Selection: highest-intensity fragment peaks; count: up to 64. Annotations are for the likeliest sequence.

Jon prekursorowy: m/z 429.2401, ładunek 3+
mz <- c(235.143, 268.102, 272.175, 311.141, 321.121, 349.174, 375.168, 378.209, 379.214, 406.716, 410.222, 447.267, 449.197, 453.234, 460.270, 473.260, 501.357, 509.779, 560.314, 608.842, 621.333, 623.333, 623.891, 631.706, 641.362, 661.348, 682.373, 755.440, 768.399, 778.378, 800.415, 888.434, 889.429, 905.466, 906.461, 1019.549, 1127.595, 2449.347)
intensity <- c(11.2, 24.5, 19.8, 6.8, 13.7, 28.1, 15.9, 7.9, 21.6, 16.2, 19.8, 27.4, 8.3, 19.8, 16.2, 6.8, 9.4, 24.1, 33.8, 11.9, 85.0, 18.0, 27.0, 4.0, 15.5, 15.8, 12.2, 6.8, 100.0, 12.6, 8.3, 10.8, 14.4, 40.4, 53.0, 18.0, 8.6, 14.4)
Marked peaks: y5 at 621.333; y6 +F at 768.399; y7 +H at 905.466; y7²⁺ at 453.234; y8²⁺ +L at 509.779; y7-NH3 at 888.434; internal PVLH at 447.267
Likeliest peptide: APVLHFYVRPS
Estimated confidence: fairly high
Modifications: none; Molecular formula: C62H92N16O14; Monoisotopic mass: 1284.6979 Da; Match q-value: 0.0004; Protein match: Phosphoribosylformylglycinamidine synthase (Pfas, Q5SUR0); Protein positions: 2-12; Protein's organism: Mus musculus; Observed mass: 1284.698 Da; Residues whose order the peaks leave open: A1-V3, Y7-S11

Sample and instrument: The sample was prepared from Mus musculus. Sample details: treatment: proximity-dependent biotinylation of Lima1 interactors; extract: anti-biotin antibody enrichment of biotinylated peptides. Digest: trypsin. The measurements were made on timsTOF Pro. Where isotope peaks gave a fragment's charge, it was converted to its singly charged m/z.